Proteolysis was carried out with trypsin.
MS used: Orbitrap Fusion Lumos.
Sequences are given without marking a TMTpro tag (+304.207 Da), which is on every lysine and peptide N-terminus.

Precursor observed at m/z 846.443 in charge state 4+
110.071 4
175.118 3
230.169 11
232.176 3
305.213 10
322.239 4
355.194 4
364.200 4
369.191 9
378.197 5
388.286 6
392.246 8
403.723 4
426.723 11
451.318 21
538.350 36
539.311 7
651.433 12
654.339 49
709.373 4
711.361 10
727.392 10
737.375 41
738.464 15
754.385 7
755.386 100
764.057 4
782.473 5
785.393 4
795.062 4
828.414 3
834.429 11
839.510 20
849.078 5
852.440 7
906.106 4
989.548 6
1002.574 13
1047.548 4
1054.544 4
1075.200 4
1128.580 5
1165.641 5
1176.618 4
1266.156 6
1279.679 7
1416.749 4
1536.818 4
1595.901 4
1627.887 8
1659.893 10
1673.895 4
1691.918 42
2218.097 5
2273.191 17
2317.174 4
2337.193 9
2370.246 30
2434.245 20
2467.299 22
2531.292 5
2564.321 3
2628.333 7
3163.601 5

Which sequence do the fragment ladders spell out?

Precursor m/z = 846.443, charge = 4+, neutral mass = 3381.743 Da.

y ladder (C-terminus first), start = water + proton (19.018):
y1 451.318: +432.300 = K(+304.21)
y2 538.350: +87.032 = S
y3 651.433: +113.083 = L/I
y4 738.464: +87.031 = S
y5 839.510: +101.046 = T
y6 1002.574: +163.064 = Y
y7 1165.641: +163.067 = Y
y8 1279.679: +114.038 = N
y9 1416.749: +137.070 = H
y? 2337.193: +920.444 = a gap that this step does not resolve
y? 2434.245: +97.052 = P
y? 2531.292: +97.047 = P
y? 2628.333: +97.041 = P
From: last y ion; to: whole peptide (MH+); difference: 754.42 = a gap that this step does not resolve

In the b series, reading runs from the N-terminus and begins at a proton (1.007):
b1 392.246: +391.239 = S with the terminal +304.21
b2 539.311: +147.065 = F
b3 654.339: +115.028 = D
b4 755.386: +101.047 = T
b5 852.440: +97.054 = P
b? 2218.097: +1365.657 = a gap that this step does not resolve

So far the sequence reads SFDTPPP<920.444>HNYYTSLSK, with masses in place of the unread parts. Leu and Ile weigh the same, so both are written L.

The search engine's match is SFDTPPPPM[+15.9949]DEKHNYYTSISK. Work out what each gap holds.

Gap 920.444 -> PM[+15.9949]DEK[+304.2071] (920.460)
Calculated mass 3381.737 Da; observed 3381.743 Da.

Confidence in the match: 99%
Peaks accounted for: 451.318 -> y1; 538.350 -> y2; 651.433 -> y3; 738.464 -> y4; 839.510 -> y5; 1002.574 -> y6; 1165.641 -> y7; 1279.679 -> y8; 1416.749 -> y9; 989.548 -> y11++; 2337.193 -> y14; 2434.245 -> y15; 2531.292 -> y16; 1266.156 -> y16++; 2628.333 -> y17; 392.246 -> b1; 539.311 -> b2; 654.339 -> b3; 755.386 -> b4; 852.440 -> b5; 2218.097 -> b14; 2273.191 -> y14-CH4SO; 2370.246 -> y15-CH4SO; 2467.299 -> y16-CH4SO; 737.375 -> b4-H2O; 834.429 -> b5-H2O; 2317.174 -> b15-CH4SO; 727.392 -> a4; 110.071 -> H immonium; 305.213 -> cleaved tag